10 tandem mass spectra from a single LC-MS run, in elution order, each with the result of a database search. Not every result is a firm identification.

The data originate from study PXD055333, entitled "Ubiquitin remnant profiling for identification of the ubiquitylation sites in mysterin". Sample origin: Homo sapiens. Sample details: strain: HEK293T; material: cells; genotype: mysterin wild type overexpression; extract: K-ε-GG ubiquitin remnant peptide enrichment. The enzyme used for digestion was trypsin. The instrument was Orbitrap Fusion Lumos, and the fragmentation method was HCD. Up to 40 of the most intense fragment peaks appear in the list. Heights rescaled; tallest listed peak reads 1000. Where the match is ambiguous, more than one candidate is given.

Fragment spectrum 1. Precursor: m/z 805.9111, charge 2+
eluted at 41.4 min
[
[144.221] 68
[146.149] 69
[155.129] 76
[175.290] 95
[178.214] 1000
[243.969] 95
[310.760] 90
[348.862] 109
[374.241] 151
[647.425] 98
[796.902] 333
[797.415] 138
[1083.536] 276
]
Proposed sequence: EGVK(+114.04)TENDHINLK
How sure: 60%
Other candidates: something else, 40%
Identified fragments: 374.241: y3; 796.902: precursor-H2O^2+; 1083.536: y9

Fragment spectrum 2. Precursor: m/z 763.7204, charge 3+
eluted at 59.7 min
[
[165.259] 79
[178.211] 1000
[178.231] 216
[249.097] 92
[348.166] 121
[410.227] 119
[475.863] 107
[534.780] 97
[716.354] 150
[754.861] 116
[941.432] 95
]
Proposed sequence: (-17.03)-QHVIDGEK(+114.04)TIIQNPTDQQK
How sure: 60%
Other candidates: something else, 40%
Identified fragments: 249.097: b2; 348.166: b3; 716.354: y6; 941.432: y8-NH3

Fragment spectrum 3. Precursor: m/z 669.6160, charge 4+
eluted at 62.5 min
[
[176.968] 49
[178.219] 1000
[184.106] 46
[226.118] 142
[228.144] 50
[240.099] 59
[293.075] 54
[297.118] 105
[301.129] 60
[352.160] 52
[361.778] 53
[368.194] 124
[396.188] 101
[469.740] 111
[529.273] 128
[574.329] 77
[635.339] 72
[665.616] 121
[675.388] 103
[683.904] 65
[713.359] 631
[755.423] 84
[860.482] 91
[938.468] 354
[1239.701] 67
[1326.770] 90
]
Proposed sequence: QQGVLALRPYLQK(+114.04)QPQPSPAEGR
How sure: 60%
Other candidates: something else, 40%
Identified fragments: 226.118: QP internal; 240.099: b2-NH3; 297.118: b3-NH3; 396.188: b4-NH3; 469.740: y9^2+; 529.273: y5; 675.388: b12-H2O^2+; 713.359: y7; 860.482: b14-H2O^2+; 938.468: y9; 1239.701: b11

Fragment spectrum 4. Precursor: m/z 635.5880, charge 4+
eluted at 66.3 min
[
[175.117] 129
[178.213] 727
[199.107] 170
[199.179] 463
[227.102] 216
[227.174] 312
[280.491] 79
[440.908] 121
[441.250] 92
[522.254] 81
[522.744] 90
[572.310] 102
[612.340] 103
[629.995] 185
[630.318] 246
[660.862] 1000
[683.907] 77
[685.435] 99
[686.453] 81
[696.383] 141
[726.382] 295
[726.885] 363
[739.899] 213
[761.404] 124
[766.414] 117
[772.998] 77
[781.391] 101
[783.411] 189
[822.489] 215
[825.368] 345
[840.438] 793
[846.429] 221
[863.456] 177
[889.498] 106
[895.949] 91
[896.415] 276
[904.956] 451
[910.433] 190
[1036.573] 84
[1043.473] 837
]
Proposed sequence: KALEEAGFK(+114.04)MPC(+57.02)QLHQVIVAR
How sure: 65%
Other candidates: K(+114.04)ALEEAGFKMPC(+57.02)QLHQVIVAR, 25%
The site of the modification is ambiguous.
From protein: Calpain-2 catalytic subunit (CAPN2, P17655)
Identified fragments for the leading candidate: 175.117: y1; 440.908: y11^3+; 612.340: y10^2+; 660.862: y11^2+; 685.435: y6; 726.382: y12^2+; 726.885: y12^2+ 13C; 822.489: y7; 846.429: b8

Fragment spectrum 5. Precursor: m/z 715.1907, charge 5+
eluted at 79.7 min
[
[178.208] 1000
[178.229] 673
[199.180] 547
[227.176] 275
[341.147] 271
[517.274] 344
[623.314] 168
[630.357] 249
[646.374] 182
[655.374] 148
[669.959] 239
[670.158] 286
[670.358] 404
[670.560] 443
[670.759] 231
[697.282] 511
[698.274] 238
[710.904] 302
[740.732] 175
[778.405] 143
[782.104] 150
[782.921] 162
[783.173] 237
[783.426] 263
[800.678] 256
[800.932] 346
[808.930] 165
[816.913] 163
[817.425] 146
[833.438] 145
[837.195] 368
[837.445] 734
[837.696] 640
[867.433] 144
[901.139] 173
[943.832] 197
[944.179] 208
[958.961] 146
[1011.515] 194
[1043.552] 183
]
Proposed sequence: LIFAGKQLEDGRTLSDYNIQK(+114.04)ESTLHLVLR
How sure: 35%
Other candidates: LIFAGK(+114.04)QLEDGRTLSDYNIQKESTLHLVLR, 25%; something else, 40%
The site of the modification is ambiguous.
Identified fragments for the leading candidate: 199.180: a2; 227.176: b2; 646.374: y10-H2O^2+; 655.374: y10^2+; 669.959: y28^5+; 670.158: y28^5+ 13C; 670.358: y28^5+ 13C2; 670.560: y28^5+ 13C3; 710.904: y11-NH3^2+; 901.139: y22^3+; 1011.515: b18^2+

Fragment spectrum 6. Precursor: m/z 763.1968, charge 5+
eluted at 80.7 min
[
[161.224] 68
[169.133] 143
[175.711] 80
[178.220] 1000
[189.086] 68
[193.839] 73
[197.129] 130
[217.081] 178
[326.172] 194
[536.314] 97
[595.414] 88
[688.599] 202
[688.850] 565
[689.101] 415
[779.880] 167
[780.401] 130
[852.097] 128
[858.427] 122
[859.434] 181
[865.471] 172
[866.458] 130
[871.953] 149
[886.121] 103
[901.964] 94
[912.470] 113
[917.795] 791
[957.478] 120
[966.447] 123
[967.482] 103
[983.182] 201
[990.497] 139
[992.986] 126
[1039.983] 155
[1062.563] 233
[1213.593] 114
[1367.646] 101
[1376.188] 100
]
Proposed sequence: SELPLDPLPVPTEEGNPLLK(+114.04)HYRGPAGDATVASEK
How sure: 55%
Other candidates: something else, 45%
Identified fragments: 189.086: a2; 217.081: b2; 326.172: PLD internal; 779.880: y15^2+; 852.097: b22^3+; 865.471: b8; 917.795: y25^3+; 957.478: y17^2+; 983.182: y27^3+; 1062.563: y19^2+; 1376.188: y25^2+

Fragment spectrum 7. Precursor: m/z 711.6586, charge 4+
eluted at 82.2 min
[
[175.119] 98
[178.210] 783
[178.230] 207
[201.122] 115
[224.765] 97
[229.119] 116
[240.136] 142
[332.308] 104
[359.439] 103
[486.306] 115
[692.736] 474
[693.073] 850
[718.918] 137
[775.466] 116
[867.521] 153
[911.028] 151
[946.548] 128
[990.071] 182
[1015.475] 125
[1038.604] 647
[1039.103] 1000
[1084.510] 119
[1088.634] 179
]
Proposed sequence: QAQIEVVPSASALIIK(+114.04)ALKEPPRDR
How sure: 50%
Other candidates: QAQIEVVPSASALIIKALK(+114.04)EPPRDR, 40%
The site of the modification is ambiguous.
From protein: Large ribosomal subunit protein uL11 (RPL12, P30050)
Identified fragments for the leading candidate: 175.119: y1; 692.736: y18^3+; 693.073: y18^3+ 13C; 718.918: y11^2+; 775.466: y12^2+; 867.521: y14^2+; 911.028: y15^2+; 946.548: y16^2+; 990.071: y17^2+; 1038.604: y18^2+; 1039.103: y18^2+ 13C

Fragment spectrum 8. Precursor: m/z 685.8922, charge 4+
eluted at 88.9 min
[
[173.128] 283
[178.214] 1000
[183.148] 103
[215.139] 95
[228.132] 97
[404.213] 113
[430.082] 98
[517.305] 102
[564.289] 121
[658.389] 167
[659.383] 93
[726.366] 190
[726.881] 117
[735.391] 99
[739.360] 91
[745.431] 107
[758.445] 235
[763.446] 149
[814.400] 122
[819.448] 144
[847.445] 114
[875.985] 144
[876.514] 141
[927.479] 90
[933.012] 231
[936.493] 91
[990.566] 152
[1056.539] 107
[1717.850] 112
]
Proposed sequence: LIAHAGSLLNLAK(+114.04)HAASTVQILGAEK
How sure: 90%
Matched intensity: 32%
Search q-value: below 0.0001
From protein: Nucleolar protein 58 (NOP58, Q9Y2X3)
Identified fragments: 404.213: y4; 517.305: y5; 745.431: b8-H2O; 758.445: y7; 763.446: b8; 819.448: y15^2+; 875.985: y16^2+; 876.514: b9; 933.012: y17^2+; 990.566: b10

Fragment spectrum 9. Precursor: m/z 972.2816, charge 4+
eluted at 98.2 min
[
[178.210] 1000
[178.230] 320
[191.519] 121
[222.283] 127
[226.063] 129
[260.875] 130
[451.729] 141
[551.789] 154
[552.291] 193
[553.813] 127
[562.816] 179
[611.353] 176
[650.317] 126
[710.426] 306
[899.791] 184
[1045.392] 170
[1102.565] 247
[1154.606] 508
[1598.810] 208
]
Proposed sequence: VYSPHVLNLTLIDLPGITK(+114.04)VPVGDQPPDIEYQIK
How sure: 60%
Other candidates: something else, 40%
Identified fragments: 551.789: y9^2+; 552.291: y9^2+ 13C; 553.813: b10-H2O^2+; 562.816: b10^2+; 1102.565: y9; 1154.606: y20^2+; 1598.810: y14

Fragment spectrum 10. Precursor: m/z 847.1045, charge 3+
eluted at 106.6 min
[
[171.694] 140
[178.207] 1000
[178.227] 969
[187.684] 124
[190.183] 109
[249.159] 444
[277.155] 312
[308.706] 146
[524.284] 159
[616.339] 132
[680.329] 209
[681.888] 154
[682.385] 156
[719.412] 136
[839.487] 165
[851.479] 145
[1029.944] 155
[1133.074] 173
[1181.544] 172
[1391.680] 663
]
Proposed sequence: YLVSLGC(+57.02)IK(+114.04)PLC(+57.02)DLLTVMDSK
How sure: 60%
Other candidates: something else, 40%
Identified fragments: 249.159: a2; 277.155: b2; 680.329: y6; 1181.544: y10; 1391.680: y12